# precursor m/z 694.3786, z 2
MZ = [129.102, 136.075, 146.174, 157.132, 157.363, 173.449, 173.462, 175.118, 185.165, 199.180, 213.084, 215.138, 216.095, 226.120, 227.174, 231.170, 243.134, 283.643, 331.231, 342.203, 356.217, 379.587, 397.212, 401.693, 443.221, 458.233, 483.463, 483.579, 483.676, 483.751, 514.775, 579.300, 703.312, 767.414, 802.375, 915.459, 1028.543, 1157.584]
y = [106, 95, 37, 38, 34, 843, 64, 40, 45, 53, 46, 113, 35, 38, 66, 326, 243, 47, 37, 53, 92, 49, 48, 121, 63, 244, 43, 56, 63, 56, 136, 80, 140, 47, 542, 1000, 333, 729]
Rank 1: KGDAAMEVLIELV - 99%
Chemical formula: C61H106N14O20S
Precursor error: -0.1 ppm
Matched intensity: 70%
Cleavages seen: 6 of 12
Fragment assignments:
| m/z | ion |
|---|---|
| 199.180 | internal-LI-CO |
| 215.138 | internal-IE-CO |
| 227.174 | internal-LI |
| 231.170 | y2 |
| 243.134 | internal-IE |
| 342.203 | y3-H2O |
| 356.217 | internal-LIE |
| 401.693 | b8^2+ |
| 443.221 | b5 |
| 458.233 | b9^2+ |
| 514.775 | b10^2+ |
| 579.300 | b11^2+ |
| 703.312 | b7 |
| 802.375 | b8 |
| 915.459 | b9 |
| 1028.543 | b10 |
| 1157.584 | b11 |

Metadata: The sample: material: cell lysate; treatment: vehicle (DMSO); time: 4 h. Peptides were produced with trypsin as the protease. Measurements were performed with Orbitrap Fusion as the instrument.